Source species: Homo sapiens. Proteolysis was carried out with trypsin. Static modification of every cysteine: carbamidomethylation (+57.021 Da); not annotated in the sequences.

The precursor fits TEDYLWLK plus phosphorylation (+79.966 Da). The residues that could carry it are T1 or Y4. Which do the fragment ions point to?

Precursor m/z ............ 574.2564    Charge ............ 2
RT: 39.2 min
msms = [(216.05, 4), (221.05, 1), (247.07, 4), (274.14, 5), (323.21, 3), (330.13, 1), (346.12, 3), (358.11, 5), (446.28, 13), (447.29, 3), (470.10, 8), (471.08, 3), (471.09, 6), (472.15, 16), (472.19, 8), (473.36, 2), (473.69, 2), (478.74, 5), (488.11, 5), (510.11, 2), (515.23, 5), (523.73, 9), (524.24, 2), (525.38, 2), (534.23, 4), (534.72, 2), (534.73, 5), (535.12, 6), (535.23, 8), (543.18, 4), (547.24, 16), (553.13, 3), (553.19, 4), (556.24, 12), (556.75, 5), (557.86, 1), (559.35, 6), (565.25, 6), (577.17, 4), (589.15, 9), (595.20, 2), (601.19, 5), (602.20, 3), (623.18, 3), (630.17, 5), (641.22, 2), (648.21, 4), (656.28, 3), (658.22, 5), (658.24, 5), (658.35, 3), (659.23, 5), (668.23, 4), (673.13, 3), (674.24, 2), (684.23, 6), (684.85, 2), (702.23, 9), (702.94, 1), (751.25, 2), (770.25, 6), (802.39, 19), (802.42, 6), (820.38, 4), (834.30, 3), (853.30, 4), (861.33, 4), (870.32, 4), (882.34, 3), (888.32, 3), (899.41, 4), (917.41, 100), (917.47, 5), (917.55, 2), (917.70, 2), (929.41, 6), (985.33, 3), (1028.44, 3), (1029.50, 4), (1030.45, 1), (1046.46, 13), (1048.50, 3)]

The residue carrying it is Y4: TEDY[+79.9663]LWLK. The observation of y5+ at 802.39, y6+ at 917.41 and y7+ at 1046.46 is consistent with Y4 and inconsistent with T1.

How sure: 99%
Peak identities:
* 446.28 = y3+
* 559.35 = y4+
* 802.39 = y5+
* 917.41 = y6+
* 1046.46 = y7+
* 523.73 = y7++
* 346.12 = b3+
* 589.15 = b4+
* 702.23 = b5+
* 888.32 = b6+
* 899.41 = y6-H2O+
* 1028.44 = y7-H2O+
* 684.23 = b5-H2O+
* 870.32 = b6-H2O+
* 674.24 = a5+
* 565.25 = parent-H2O++
* 601.19 = internal-EDY[+79.9663]L
* 658.22 = internal-DY[+79.9663]LW